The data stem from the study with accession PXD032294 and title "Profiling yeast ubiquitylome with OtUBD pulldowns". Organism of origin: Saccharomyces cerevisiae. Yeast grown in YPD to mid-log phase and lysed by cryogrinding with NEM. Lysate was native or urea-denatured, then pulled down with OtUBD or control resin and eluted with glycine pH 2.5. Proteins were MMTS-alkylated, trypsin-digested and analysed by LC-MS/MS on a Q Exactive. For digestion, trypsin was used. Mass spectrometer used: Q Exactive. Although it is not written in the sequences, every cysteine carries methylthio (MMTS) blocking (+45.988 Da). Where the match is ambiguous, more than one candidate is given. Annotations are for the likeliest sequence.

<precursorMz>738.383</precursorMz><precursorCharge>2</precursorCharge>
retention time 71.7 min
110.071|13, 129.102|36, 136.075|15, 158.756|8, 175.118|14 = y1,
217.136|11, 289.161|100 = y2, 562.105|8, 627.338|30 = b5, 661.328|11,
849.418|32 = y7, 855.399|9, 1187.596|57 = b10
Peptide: ILREDVFAQDNR
How sure: fairly confident, 90%
Also possible: nothing close
Theoretical neutral mass: 1474.7528 Da; Share of listed intensity explained: 68%; Backbone bonds with an ion: 3 of 11; Protein match: 5'-3' exoribonuclease 2 (RAT1, Q02792); Protein positions: 250-261; Organism: Saccharomyces cerevisiae; Neutral mass: 1474.751 Da